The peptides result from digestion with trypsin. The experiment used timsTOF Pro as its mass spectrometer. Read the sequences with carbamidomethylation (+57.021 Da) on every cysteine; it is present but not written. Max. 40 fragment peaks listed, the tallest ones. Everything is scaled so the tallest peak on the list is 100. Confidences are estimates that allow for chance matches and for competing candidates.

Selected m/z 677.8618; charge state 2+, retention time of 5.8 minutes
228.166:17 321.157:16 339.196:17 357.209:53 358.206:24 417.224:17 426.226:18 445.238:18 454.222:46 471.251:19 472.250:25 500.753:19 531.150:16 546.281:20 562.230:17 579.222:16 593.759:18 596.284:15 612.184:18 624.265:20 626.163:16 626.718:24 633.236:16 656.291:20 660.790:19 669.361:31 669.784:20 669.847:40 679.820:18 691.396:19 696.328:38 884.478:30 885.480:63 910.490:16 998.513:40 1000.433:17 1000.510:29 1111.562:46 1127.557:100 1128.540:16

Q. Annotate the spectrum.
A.
358.206	y3 +NPK
445.238	y4 +S
546.281	y5 +T
884.478	y8 +PQL
998.513	y9 +N
1127.557	y10 +E
228.166	b2 +KV
357.209	b3 +E
471.251	b4 +N
910.490	b8
1111.562	b10 +SN
339.196	b3-H2O
454.222	b4-NH3

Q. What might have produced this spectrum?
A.
- KVENPQLTSNPK - 0.99